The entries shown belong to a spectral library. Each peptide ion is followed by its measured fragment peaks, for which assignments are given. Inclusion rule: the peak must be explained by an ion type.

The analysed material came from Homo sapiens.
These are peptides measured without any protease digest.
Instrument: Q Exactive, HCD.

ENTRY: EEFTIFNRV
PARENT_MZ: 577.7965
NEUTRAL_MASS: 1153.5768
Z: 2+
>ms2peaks
896.499 | 33% (y7+)
749.430 | 40% (y6+)
648.383 | 46% (y5+)
535.299 | 88% (y4+)
489.197 | 19% (b4-H2O+)
388.230 | 15% (y3+)
388.152 | 8% (b3-H2O+)
277.117 | 6% (int EF)
259.092 | 38% (b2+)
249.123 | 13% (int FT)
241.082 | 21% (b2-H2O+)
231.096 | 34% (a2+)
221.129 | 9% (int FT-CO)
215.139 | 10% (int TI)
197.129 | 6% (int TI-H2O)
187.144 | 6% (int TI-CO)
120.081 | 100% (F immonium)
102.055 | 20% (a1+)
86.097 | 92% (L/I immonium)
84.045 | 17% (E-H2O immonium)
Estimated confidence: 99%